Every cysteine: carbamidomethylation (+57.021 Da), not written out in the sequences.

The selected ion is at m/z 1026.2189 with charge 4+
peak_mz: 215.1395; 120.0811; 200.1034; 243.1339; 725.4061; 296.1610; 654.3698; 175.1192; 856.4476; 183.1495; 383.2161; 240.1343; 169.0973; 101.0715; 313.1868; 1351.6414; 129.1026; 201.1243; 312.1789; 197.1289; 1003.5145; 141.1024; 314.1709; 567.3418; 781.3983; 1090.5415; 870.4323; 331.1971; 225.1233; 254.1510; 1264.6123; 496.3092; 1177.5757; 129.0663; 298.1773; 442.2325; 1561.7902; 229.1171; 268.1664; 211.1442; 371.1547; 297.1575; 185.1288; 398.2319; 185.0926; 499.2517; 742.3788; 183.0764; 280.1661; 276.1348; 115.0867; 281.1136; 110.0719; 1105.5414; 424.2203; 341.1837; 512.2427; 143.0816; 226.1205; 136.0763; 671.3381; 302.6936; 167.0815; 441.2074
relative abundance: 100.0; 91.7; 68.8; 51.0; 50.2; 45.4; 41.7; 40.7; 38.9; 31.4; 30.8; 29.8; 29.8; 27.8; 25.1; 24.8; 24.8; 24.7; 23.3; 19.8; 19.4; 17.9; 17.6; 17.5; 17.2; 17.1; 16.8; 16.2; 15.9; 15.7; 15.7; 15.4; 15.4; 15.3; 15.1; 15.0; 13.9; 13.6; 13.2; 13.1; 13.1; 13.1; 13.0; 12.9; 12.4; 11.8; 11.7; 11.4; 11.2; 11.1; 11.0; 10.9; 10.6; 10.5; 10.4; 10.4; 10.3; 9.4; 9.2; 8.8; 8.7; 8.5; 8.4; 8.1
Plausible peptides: no peptide assigned

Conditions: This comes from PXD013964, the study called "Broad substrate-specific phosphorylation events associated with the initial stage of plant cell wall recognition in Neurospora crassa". Species: Neurospora crassa. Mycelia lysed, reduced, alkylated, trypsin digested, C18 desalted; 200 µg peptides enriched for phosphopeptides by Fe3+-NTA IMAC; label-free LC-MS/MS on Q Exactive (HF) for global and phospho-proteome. Sample conditions: strain: FGSC 2489; genotype: wild type; medium: Vogel's salts, pre-grown on 2% sucrose; treatment: D-xylose; dose: 2 mM; time: 2 minute; extract: IMAC phosphopeptide enrichment.